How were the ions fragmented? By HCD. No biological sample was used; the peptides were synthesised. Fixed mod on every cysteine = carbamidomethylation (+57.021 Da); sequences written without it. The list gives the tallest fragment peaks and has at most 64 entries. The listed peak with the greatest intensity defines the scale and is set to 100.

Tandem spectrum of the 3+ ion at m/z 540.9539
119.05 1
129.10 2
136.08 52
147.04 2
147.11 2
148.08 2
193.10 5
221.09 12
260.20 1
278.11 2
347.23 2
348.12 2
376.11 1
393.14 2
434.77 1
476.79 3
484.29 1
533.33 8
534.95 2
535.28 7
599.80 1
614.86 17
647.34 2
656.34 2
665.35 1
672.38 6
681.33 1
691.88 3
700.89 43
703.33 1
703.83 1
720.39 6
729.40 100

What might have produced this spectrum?
1) YGGDYLQARIHSLK | 99%

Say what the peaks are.
729.40 → y13^2
136.08 → Imm-Y
700.89 → y12^2
614.86 → y10^2
221.09 → b2
533.33 → y9^2
535.28 → precursor-NH3^3
720.39 → y13-H2O^2
672.38 → y11^2
193.10 → a2
476.79 → y8^2
691.88 → y12-H2O^2
393.14 → b4
347.23 → y3
534.95 → precursor-H2O^3
147.11 → y1
129.10 → y1-H2O
278.11 → b3
484.29 → y4
260.20 → y2
681.33 → b12^2